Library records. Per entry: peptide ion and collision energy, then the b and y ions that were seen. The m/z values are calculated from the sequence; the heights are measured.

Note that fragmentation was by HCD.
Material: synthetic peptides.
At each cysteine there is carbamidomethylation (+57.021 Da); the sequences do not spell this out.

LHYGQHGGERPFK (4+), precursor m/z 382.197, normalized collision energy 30
```text
(251.150 100) b(2)
(464.243 91) y(8)²⁺
(790.421 86) y(7)
(556.783 63) y(10)²⁺
(395.714 60) y(7)²⁺
(147.113 59) y(1)
(471.565 48) y(12)³⁺
(309.831 31) y(8)³⁺
(425.879 25) y(11)³⁺
(733.399 20) y(6)
(638.315 17) y(11)²⁺
(927.480 9) y(8)
(414.214 8) b(3)
(599.294 8) b(5)
(391.234 6) y(3)
(371.525 5) y(10)³⁺
```

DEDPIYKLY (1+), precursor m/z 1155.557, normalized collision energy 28
```text
(974.483 100) b(8)
(733.304 80) b(6)
(796.460 74) y(6)
(570.241 69) b(5)
(457.157 67) b(4)
(423.260 50) y(3)
(586.324 42) y(4)
(360.104 18) b(3)
(861.399 11) b(7)
(911.487 7) y(7)
(1040.530 4) y(8)
(295.165 3) y(2)
(245.077 2) b(2)
(699.408 1) y(5)
```

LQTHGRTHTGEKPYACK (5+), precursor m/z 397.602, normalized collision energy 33
```text
(638.297 100) y(5)
(319.652 93) y(5)²⁺
(541.244 89) y(4)
(378.181 81) y(3)
(307.143 75) y(2)
(502.249 35) y(13)³⁺
(147.113 21) y(1)
(547.935 19) y(14)³⁺
(476.731 12) y(8)²⁺
(483.242 12) y(12)³⁺
(527.255 12) y(9)²⁺
(242.150 9) b(2)
(766.392 7) y(6)
(383.699 7) y(6)²⁺
(581.618 7) y(15)³⁺
(752.870 6) y(13)²⁺
(609.802 5) b(11)²⁺
(646.309 5) y(11)²⁺
(952.456 4) y(8)
```

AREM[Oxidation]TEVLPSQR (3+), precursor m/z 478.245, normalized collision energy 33
```text
(487.262 100) y(4)
(833.382 31) b(7)
(734.314 31) b(6)
(244.135 18) y(4)²⁺
(600.346 15) y(5)
(699.415 11) y(6)
(390.210 10) y(3)
(605.271 6) b(5)
(175.119 6) y(1)
(504.223 5) b(4)
(367.661 4) b(6)²⁺
(946.466 3) b(8)
(300.677 2) y(5)²⁺
(303.178 2) y(2)
(303.139 2) b(5)²⁺
(357.188 1) b(3)
(417.195 1) b(7)²⁺
(228.146 1) b(2)
(828.457 1) y(7)
(252.615 1) b(4)²⁺
(603.295 1) y(10)²⁺
```

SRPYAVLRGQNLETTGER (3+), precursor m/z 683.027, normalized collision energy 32
```text
(902.471 100) y(16)²⁺
(244.140 31) b(2)
(175.119 28) y(1)
(936.982 16) b(17)²⁺
(772.413 16) y(14)²⁺
(563.278 14) y(5)
(674.362 12) b(6)
(742.902 12) b(13)²⁺
(853.945 12) y(15)²⁺
(692.321 10) y(6)
(1104.528 8) y(10)
(919.448 7) y(8)
(472.277 7) b(8)²⁺
(575.294 6) b(5)
(621.839 5) b(11)²⁺
(736.894 5) y(13)²⁺
(872.460 5) b(16)²⁺
(678.381 5) b(12)²⁺
(805.405 4) y(7)
(787.446 4) b(7)
(793.426 4) b(14)²⁺
(687.360 4) y(12)²⁺
(843.950 4) b(15)²⁺
(361.183 3) y(3)
(462.231 3) y(4)
(500.788 2) b(9)²⁺
(630.818 2) y(11)²⁺
(1047.506 2) y(9)
(564.817 2) b(10)²⁺
(1242.670 1) b(11)
```

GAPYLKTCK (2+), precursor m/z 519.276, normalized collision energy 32
```text
(455.247 100) y(7)²⁺
(649.370 17) y(5)
(812.433 14) y(6)
(909.486 10) y(7)
(536.286 8) y(4)
(408.191 7) y(3)
(129.066 4) b(2)
(406.720 3) y(6)²⁺
(307.143 3) y(2)
(147.113 2) y(1)
(490.765 2) y(8)²⁺
(226.119 2) b(3)
(389.182 1) b(4)
(731.409 1) b(7)
(325.189 1) y(5)²⁺
```

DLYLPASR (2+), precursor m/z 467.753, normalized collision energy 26
```text
(430.241 100) y(4)
(706.388 62) y(6)
(543.325 36) y(5)
(229.118 33) b(2)
(392.182 32) b(3)
(215.624 10) y(4)²⁺
(175.119 2) y(1)
(505.266 2) b(4)
(333.188 1) y(3)
(272.166 1) y(5)²⁺
(262.151 1) y(2)
(353.698 1) y(6)²⁺
```

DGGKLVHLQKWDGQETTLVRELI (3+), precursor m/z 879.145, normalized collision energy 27
```text
(1033.555 100) y(17)²⁺
(689.367 81) b(12)²⁺
(1083.089 56) y(18)²⁺
(538.814 53) b(10)²⁺
(570.325 45) b(6)
(944.578 43) y(8)
(1139.631 42) y(19)²⁺
(530.330 39) y(4)
(631.854 38) b(11)²⁺
(965.026 31) y(16)²⁺
(707.383 30) b(7)
(844.454 30) y(14)²⁺
(471.256 28) b(5)
(1073.620 27) y(9)
(1258.700 26) y(11)
(820.468 25) b(8)
(843.530 25) y(7)
(781.907 24) b(14)²⁺
(629.398 23) y(5)
(742.482 21) y(6)
(908.484 20) y(15)²⁺
(947.476 20) b(17)²⁺
(948.526 20) b(9)
(132.102 14) y(1)
(358.172 13) b(4)
```

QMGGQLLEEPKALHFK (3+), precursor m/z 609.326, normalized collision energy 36
```text
(840.509 100) y(7)
(294.181 75) y(2)
(147.113 64) y(1)
(1098.594 53) y(9)
(431.240 44) y(3)
(420.758 40) y(7)²⁺
(615.361 39) y(5)
(374.149 32) b(4)
(606.343 27) y(10)²⁺
(544.324 24) y(4)
(549.801 20) y(9)²⁺
(662.885 15) y(11)²⁺
(969.552 14) y(8)
(743.456 9) y(6)
(1211.678 9) y(10)
```